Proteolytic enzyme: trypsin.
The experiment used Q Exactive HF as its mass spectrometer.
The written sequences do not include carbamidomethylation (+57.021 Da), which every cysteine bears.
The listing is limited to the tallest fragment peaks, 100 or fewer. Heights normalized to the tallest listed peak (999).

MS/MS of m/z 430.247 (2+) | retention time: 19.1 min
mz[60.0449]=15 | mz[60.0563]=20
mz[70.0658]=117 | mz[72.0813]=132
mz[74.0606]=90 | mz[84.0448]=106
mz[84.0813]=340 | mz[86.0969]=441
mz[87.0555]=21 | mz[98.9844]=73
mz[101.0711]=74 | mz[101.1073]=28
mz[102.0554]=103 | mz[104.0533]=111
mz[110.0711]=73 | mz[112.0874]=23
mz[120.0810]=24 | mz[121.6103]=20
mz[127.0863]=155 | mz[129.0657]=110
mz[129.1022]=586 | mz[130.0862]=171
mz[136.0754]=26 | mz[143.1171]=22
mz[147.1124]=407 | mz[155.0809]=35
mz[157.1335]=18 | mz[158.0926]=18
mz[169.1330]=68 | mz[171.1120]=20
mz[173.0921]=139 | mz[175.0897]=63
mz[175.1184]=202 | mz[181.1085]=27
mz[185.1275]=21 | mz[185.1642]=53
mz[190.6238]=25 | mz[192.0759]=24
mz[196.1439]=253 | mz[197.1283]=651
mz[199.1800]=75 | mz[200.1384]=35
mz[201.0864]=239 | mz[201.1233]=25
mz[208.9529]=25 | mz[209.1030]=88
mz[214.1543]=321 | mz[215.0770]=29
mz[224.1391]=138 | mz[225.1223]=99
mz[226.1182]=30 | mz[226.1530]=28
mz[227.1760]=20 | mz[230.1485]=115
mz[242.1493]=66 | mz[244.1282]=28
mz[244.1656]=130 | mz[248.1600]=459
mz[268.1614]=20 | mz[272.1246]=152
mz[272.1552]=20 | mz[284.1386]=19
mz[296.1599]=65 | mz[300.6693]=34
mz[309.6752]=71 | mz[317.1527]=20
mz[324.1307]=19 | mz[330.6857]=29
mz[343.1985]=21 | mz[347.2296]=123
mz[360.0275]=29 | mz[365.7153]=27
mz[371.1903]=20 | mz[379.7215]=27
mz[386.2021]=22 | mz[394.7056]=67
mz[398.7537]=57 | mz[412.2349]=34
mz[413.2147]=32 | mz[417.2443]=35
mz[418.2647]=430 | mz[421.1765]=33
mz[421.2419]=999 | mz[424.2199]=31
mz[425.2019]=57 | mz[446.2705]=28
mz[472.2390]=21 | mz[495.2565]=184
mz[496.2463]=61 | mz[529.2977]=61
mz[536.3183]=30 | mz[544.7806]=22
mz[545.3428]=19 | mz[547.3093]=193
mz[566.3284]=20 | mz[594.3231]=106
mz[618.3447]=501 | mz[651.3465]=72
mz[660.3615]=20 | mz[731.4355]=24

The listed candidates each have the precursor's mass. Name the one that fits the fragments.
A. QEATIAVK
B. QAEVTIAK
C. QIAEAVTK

C.

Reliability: very high
Matched peaks:
421.24: p-H2O++
129.10: y(1)-H2O
618.34: y(6)
248.16: y(2)
86.10: L/I immonium
418.26: y(4)
147.11: y(1)
84.08: K-NH3 immonium
214.15: a(2)
201.09: internal AE
547.31: y(5)
495.26: b(5)-H2O
130.09: y(1)-NH3
272.12: internal AEA
173.09: internal AE-CO
224.14: b(2)-H2O
72.08: V immonium
347.23: y(3)
230.15: y(2)-H2O
594.32: b(6)-H2O
84.04: E-H2O immonium
102.06: E immonium
225.12: b(2)-NH3
74.06: T immonium
101.07: a(1)
309.68: y(6)++
242.15: b(2)
296.16: b(3)-NH3
529.30: y(5)-H2O
425.20: b(4)-NH3
300.67: y(6)-H2O++
424.22: b(4)-H2O
101.11: K immonium
201.12: y(4)-NH3++
731.44: y(7)
143.12: internal AV-CO
185.13: internal IA
371.19: internal AEAV
171.11: internal AV
157.13: internal IA-CO